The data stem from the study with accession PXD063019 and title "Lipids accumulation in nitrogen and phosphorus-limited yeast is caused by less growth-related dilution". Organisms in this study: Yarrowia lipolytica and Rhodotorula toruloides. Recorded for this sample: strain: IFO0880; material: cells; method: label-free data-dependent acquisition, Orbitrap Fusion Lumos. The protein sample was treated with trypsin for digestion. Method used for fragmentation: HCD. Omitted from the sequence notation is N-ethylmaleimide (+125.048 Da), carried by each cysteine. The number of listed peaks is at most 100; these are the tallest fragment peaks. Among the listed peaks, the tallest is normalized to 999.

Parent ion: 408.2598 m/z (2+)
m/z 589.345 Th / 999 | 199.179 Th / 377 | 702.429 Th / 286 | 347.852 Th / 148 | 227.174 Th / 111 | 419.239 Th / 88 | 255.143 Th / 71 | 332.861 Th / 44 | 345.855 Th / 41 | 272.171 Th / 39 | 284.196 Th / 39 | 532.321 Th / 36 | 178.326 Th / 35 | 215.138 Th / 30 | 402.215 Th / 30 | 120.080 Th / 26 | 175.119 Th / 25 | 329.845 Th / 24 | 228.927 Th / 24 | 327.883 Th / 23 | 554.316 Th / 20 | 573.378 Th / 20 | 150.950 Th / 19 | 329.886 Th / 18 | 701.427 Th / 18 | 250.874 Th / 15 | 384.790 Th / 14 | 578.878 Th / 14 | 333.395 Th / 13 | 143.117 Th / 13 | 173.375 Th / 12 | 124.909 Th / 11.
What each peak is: y1 175.119 | y2 272.171 | y3 419.239 | y4 532.321 | y5 589.345 | y6 702.429 | b2 227.174 | b3 284.196 | y2-17 255.143 | y3-17 402.215 | a2 199.179 | F immonium 120.080
Candidate peptides:
- ILGIFPR: 75%
- ILGLFPR: 10%
- LIGLFPR: 10%